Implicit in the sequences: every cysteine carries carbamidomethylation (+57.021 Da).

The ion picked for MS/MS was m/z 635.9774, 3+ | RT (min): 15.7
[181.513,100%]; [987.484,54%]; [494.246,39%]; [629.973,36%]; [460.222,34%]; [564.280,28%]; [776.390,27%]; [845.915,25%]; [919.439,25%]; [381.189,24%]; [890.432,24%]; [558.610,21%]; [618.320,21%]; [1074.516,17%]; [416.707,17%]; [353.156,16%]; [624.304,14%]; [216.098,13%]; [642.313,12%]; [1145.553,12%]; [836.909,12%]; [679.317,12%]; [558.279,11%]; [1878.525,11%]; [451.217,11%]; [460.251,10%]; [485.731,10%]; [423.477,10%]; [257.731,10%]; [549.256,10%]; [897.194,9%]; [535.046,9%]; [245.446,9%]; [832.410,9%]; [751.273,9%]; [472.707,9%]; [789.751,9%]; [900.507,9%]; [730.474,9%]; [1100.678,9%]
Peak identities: {"460.251": "y4", "618.320": "y6 +SA", "776.390": "y8 +GT", "890.432": "y9 +N", "987.484": "y10 +P", "494.246": "y10++", "1074.516": "y11 +S", "1145.553": "y12 +A", "845.915": "y17++", "216.098": "b2 +SQ", "353.156": "b3 +H", "624.304": "b6 +SLA", "381.189": "b7++ +H", "832.410": "b8 +A", "416.707": "b8++", "919.439": "b9 +S", "460.222": "b9++", "485.731": "y10-NH3++", "564.280": "y12-H2O++", "836.909": "y17-H2O++", "451.217": "b9-H2O++", "679.317": "b14-H2O++", "629.973": "parent-H2O+++"}
Proposed peptide: SQHSLAHASPNGTSATSPR, confident
PTMs: none
Calculated monoisotopic mass: 1904.9089 Da
Precursor mass error: +0.8 ppm
Matched intensity: 65%
Protein match: Protein kinase domain-containing protein (CHLRE_17g700133v5, A0A2K3CNV4)
Residues: 129-147
Precursor neutral mass: 1904.910 Da
Residues whose order the peaks leave open: S1-Q2, S4-A6, G12-T13, S14-A15, T16-R19

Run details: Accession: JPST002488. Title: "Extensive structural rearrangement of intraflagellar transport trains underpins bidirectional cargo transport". The sample is from Chlamydomonas reinhardtii. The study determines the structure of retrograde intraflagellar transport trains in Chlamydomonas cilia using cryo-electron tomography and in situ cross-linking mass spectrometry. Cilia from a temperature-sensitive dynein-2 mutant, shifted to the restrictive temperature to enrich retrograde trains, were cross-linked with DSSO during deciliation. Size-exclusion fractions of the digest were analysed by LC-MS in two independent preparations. Sample details: strain: CC-4422 (dhc1b-3, mt+); genotype: dhc1b-3 temperature-sensitive dynein-2 heavy chain mutant; material: cilia; treatment: 34 °C for 10 hours, in situ DSSO cross-linking; medium: Tris-acetate-phosphate (TAP); extract: DSSO cross-linked peptides, size exclusion chromatography fraction; fraction: SEC B12. The digesting enzyme was trypsin. Run on Orbitrap Eclipse.